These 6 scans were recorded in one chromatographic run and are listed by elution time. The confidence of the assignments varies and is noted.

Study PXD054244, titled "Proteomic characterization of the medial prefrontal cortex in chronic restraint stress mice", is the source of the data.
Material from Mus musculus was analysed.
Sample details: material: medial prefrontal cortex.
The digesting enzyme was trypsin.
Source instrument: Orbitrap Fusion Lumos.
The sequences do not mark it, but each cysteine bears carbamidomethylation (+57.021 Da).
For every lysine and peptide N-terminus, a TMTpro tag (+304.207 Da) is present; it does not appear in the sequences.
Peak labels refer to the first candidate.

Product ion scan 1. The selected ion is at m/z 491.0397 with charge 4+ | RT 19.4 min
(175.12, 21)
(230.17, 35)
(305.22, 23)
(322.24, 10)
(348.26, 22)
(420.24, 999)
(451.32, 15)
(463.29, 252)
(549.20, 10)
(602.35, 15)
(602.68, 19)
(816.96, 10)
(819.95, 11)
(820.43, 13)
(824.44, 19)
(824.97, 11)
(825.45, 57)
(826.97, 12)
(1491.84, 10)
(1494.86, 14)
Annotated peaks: no assignments
Best match: unassigned

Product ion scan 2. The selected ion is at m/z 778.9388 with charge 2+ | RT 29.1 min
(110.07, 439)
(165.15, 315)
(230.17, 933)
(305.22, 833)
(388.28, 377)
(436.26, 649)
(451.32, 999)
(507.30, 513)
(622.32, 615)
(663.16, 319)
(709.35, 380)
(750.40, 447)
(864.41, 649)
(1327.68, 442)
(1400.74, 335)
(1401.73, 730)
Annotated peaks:
  451.32 y1 +K
  436.26 b1 +M
  507.30 b2 +A
  622.32 b3 +D
  864.41 b5 +QN
  305.22 tag ion
Best match: MADQNLEK (0.85)

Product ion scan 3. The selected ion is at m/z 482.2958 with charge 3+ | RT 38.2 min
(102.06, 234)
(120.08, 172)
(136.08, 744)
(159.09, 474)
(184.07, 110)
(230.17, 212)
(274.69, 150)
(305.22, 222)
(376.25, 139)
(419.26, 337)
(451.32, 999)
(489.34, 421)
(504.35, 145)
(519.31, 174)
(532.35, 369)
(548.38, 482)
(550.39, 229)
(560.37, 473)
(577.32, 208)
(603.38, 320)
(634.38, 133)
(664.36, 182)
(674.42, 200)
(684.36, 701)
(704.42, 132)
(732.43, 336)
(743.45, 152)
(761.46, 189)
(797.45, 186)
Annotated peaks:
  451.32 y1 +K
  550.39 y2 +V
  419.26 b1 +N
  532.35 b2 +L
  603.38 b3 +A
  732.43 b4 +E
  504.35 a2
  102.06 E immonium
  136.08 Y immonium
  305.22 tag ion
Best match: NLAEYVK (0.90)

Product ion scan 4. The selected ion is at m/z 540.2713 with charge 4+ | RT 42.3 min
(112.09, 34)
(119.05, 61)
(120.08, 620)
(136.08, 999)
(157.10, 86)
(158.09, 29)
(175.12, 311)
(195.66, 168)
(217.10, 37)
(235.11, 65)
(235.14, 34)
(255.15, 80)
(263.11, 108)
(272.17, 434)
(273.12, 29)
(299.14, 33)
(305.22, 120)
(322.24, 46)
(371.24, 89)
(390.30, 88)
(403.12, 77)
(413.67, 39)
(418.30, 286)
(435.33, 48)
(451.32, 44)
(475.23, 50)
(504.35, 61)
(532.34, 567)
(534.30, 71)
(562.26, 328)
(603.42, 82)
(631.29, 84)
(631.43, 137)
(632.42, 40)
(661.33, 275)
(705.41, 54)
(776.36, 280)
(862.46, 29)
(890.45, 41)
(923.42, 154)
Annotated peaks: no assignments
Best match: no reliable match

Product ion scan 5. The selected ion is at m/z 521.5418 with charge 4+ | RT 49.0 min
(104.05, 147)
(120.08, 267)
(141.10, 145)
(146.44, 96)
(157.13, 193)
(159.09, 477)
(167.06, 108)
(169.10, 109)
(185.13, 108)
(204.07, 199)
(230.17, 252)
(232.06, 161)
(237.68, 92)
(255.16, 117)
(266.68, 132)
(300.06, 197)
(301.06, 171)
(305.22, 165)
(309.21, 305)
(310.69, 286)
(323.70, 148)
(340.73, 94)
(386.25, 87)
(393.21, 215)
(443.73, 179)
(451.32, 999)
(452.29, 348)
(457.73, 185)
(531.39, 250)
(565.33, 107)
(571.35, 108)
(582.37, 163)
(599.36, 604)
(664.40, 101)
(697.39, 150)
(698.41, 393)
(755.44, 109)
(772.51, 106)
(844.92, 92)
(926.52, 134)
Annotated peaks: no assignments
Best match: no peptide assigned

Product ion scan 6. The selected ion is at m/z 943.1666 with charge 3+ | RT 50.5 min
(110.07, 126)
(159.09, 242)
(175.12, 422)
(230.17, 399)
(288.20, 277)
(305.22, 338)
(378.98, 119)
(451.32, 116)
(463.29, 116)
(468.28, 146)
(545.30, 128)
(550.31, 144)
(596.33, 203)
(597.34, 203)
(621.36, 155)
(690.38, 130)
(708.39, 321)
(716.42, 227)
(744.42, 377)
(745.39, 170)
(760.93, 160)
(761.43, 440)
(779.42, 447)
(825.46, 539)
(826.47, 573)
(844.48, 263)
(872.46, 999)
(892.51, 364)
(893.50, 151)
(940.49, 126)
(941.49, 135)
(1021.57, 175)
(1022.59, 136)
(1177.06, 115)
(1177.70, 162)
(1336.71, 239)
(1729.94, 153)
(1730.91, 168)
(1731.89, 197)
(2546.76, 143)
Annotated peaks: no assignments
Best match: not identified